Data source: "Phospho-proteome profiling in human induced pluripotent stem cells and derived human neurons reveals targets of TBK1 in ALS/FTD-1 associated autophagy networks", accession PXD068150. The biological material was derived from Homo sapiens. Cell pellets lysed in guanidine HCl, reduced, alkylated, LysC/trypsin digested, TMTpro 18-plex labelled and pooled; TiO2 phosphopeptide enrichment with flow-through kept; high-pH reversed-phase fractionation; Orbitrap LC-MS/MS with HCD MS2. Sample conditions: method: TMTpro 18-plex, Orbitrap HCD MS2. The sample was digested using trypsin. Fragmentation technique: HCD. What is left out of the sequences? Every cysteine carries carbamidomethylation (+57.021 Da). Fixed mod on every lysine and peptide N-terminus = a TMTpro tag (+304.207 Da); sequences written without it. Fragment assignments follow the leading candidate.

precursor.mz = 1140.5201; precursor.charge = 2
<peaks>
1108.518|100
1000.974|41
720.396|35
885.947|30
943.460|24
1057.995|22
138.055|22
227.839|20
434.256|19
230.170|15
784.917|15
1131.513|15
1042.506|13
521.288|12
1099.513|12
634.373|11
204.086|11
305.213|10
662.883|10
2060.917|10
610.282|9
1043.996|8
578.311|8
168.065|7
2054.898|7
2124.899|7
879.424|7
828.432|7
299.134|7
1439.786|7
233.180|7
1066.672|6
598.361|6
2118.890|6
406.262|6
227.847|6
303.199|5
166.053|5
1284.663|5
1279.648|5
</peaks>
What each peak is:
y1 +M[+15.9949] 166.05
b1 +E 434.26
b2 +S 521.29
b3 +L 634.37
b4 +K 1066.67
b7 +EED 1439.79
b7++ 720.40
b8++ +E 784.92
b9++ +S 828.43
b10++ +D 885.95
b11++ +D 943.46
b12++ +D 1000.97
b13++ +N 1058.00
a1 406.26
precursor-CH4SO++ 1108.52
precursor-H2O++ 1131.51
intact tag 305.21
Call: ESLKEEDESDDDNM[+15.9949]
P(correct): 99%
Mods: oxidation on M14 | Chemical formula: C79[13C]14H148N18[15N]4O41S | Calculated monoisotopic mass: 2279.0244 Da | Share of listed intensity explained: 63% | Source protein: Proteasome subunit alpha type-3 (PSMA3, P25788) | Location: 242-255 | Precursor neutral mass: 2279.026 Da